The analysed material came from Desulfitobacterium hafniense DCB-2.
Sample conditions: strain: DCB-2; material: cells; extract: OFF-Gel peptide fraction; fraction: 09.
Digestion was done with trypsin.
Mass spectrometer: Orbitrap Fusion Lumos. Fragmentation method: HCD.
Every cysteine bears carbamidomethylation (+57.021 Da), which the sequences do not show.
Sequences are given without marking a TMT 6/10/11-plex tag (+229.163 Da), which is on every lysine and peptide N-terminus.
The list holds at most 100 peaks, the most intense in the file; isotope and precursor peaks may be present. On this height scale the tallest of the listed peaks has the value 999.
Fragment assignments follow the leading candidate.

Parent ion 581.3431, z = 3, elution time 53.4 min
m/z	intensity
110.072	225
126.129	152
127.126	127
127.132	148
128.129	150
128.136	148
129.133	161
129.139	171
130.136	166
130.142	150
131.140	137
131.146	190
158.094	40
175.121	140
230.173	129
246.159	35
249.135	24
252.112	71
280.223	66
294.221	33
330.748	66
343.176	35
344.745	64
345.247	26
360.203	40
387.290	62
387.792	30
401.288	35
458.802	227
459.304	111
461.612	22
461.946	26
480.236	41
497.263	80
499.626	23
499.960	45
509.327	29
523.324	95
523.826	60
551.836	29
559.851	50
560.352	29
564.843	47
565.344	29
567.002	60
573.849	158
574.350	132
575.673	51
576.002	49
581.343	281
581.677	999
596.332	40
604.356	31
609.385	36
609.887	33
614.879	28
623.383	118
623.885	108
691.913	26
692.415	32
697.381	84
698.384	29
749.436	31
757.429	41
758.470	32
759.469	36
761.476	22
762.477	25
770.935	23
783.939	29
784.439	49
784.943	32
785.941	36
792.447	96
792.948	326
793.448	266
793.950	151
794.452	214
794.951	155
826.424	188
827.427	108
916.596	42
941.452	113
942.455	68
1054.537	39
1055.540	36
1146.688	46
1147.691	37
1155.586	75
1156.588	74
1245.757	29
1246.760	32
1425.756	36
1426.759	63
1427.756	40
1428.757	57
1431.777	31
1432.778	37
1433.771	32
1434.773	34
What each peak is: y1 at 175.121, y2 at 246.159, y3 at 360.203, y4 at 497.263, y4 2+ at 249.135, y5 at 596.332, y6 at 697.381, y7 at 826.424, y8 at 941.452, y9 at 1054.537, y10 at 1155.586, b1 2+ at 294.221, b2 2+ at 344.745, b3 2+ at 401.288, b4 at 916.596, b4 2+ at 458.802, b5 2+ at 523.324, b6 at 1146.688, b6 2+ at 573.849, b7 at 1245.757, b7 2+ at 623.383, b8 2+ at 691.913, y1-NH3 at 158.094, y3-NH3 at 343.176, y4-NH3 at 480.236, b6-H2O 2+ at 564.843, prec-NH3 3+ at 575.673, prec 3+ at 581.343, internal HN at 252.112, imm H at 110.072, intact tag at 230.173, reporter at 126.129, reporter at 127.126, reporter at 127.132, reporter at 128.129, reporter at 128.136, reporter at 129.133, reporter at 129.139, reporter at 130.136, reporter at 130.142, reporter at 131.140, reporter at 131.146, b2 2+ isotope at 345.247, b4 2+ isotope at 459.304, b5 2+ isotope at 523.826, b6-H2O 2+ isotope at 565.344, b6 2+ isotope at 574.350, prec-NH3 3+ isotope at 576.002, b7 2+ isotope at 623.885, b8 2+ isotope at 692.415, y6 isotope at 698.384, y7 isotope at 827.427, y8 isotope at 942.455, y9 isotope at 1055.540, b6 isotope at 1147.691, y10 isotope at 1156.588, b7 isotope at 1246.760
Candidates:
- KTIDETVHNAR: confident, 99%
PTMs: only the fixed ones | Molecular formula: C69[13C]8H130N20[15N]2O23 | Monoisotopic mass: 1740.9888 Da | Share of listed intensity explained: 60% | Backbone bonds with an ion: 10 of 10 | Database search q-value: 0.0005 | Precursor neutral mass: 1741.007 Da